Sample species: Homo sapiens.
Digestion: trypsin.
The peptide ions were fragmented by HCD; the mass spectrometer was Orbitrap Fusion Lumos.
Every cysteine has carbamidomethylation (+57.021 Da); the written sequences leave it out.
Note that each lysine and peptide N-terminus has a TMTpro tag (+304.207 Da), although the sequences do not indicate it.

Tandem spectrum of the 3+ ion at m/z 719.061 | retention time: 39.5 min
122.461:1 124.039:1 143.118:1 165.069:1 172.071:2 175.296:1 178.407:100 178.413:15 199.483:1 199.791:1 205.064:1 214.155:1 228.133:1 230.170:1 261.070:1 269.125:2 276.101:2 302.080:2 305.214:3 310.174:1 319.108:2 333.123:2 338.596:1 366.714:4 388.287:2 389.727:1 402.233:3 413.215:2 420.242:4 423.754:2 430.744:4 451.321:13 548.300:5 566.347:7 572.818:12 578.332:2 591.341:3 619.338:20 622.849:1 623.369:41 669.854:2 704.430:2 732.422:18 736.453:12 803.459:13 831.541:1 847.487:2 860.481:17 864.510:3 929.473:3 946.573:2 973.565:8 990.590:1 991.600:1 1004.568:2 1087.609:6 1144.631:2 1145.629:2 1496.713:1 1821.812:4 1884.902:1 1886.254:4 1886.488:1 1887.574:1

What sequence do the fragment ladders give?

Precursor m/z = 719.061, charge = 3+, neutral mass = 2154.161 Da.

We read the y series from the C-terminus, starting from water plus a proton (19.018):
y1 451.321: +432.303 = K(+304.21)
y2 566.347: +115.026 = D
y3 623.369: +57.022 = G
y4 736.453: +113.084 = L/I
y5 864.510: +128.057 = Q
From the end of the y ladder to the whole peptide (MH+): 1290.66 = an unassigned stretch

b series, read from the N-terminus, starting from a proton (1.007):
b1 420.242: +419.235 = D with the terminal +304.21
b2 548.300: +128.058 = Q
b3 619.338: +71.038 = A
b4 732.422: +113.084 = L/I
b5 803.459: +71.037 = A
b6 860.481: +57.022 = G
b7 973.565: +113.084 = L/I
b8 1087.609: +114.044 = N
b9 1144.631: +57.022 = G

Given the precursor mass, the b ion at 1144.631 and the y ion at 864.510 break bonds that are 147.03 apart: M(+15.99)

We match the spectrum to DQAIAGLNGM[Oxidation]QLGDK, calculated mass 2154.160 Da. The steps do not tell L from I, so the letters chosen there are not shown by the ladders.

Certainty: 99%
Fragment assignments: 451.32 is y1 +K, 566.35 is y2 +D, 623.37 is y3 +G, 736.45 is y4 +L, 864.51 is y5 +Q, 420.24 is b1 +D, 548.30 is b2 +Q, 619.34 is b3 +A, 732.42 is b4 +I, 803.46 is b5 +A, 860.48 is b6 +G, 973.57 is b7 +L, 1087.61 is b8 +N, 1144.63 is b9 +G, 847.49 is y5-NH3, 423.75 is y5-H2O(2+), 1004.57 is y7-CH4SO, 591.34 is a3, 704.43 is a4, 172.07 is internal NG, 205.06 is internal GM[Oxidation], 228.13 is internal LN, 276.10 is internal M[Oxidation]Q, 319.11 is internal NGM[Oxidation], 333.12 is internal GM[Oxidation]Q, 305.21 is tag ion, 1145.63 is b9+i